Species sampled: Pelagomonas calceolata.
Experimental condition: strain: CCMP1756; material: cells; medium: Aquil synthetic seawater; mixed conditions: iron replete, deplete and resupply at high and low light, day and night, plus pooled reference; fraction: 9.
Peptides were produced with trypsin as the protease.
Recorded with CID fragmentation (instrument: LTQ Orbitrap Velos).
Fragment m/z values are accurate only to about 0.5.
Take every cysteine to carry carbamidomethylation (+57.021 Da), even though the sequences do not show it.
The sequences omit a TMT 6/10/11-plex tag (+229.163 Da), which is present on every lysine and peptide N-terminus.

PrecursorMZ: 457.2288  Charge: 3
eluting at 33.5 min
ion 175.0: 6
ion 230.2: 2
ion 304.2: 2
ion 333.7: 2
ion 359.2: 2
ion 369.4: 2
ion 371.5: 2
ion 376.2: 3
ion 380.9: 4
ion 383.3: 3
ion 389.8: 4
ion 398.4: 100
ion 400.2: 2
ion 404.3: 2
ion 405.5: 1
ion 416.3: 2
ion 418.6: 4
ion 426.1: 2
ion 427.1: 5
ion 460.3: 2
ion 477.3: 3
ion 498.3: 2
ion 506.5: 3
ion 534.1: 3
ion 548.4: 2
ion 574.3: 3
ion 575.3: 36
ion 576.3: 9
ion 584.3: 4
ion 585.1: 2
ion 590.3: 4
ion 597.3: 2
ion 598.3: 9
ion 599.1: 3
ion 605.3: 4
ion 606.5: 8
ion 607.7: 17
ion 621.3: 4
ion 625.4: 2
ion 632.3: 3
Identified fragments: {"y1+ +R": 175.0, "y6++": 398.4, "y8++ +TD": 506.5, "b1+ +E": 359.2, "b3+ +TD": 575.3, "b4+ +G": 632.3, "b8++": 598.3, "b3+ 13C": 576.3}
Putative IDs:
1. ETDGMRFER: very strong
Mods: only the fixed ones
Calculated monoisotopic mass: 1368.6659 Da
Error: -1.0 ppm
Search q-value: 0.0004
Protein's organism: Pelagomonas calceolata
Observed mass: 1368.665 Da
Stretches of unproven order: T2-D3, M5-E8